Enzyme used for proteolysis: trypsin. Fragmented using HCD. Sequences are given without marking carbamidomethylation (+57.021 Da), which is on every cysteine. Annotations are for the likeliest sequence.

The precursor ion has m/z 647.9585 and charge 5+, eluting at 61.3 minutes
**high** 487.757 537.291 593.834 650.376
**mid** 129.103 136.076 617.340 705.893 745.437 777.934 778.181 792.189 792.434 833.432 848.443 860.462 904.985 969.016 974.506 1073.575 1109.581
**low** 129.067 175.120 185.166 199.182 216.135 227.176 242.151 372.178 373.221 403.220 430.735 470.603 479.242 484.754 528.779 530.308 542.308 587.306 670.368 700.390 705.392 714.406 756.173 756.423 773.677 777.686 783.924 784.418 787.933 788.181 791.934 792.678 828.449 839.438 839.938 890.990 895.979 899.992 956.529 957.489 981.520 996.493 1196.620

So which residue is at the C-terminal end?
Arginine, i.e. R.

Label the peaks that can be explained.
y1 at 175.120, y4 at 530.308, y5 at 617.340, y6 at 745.437, y6++ at 373.221, y7 at 860.462, y7++ at 430.735, y8 at 974.506, y8++ at 487.757, y9 at 1073.575, y9++ at 537.291, y10++ at 593.834, y11++ at 650.376, y12++ at 714.406, y15++ at 899.992, y16++ at 956.529, b2 at 129.067, b6 at 542.308, b7 at 670.368, b8 at 833.432, b9 at 996.493, b10 at 1109.581, b11 at 1196.620, b14++ at 783.924, b15++ at 848.443, b16++ at 904.985, b17++ at 969.016, y8-NH3++ at 479.242, y9-NH3++ at 528.779, y12-NH3++ at 705.893, y15-H2O++ at 890.990, b15-H2O++ at 839.438, b16-H2O++ at 895.979, internal-LI-CO at 199.182, internal-SK at 216.135, internal-LI at 227.176, internal-LQ at 242.151, internal-IEE at 372.178, Y immonium at 136.076, b15-H2O++ iso1 at 839.938

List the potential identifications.
AGSGLRQYYLSKIEELQLIVNDKSQNLR
Probability correct: 0.99

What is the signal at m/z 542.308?
The annotation at m/z 542.308 is b6, which stands for the first 6 residues (AGSGLR), charge 1+.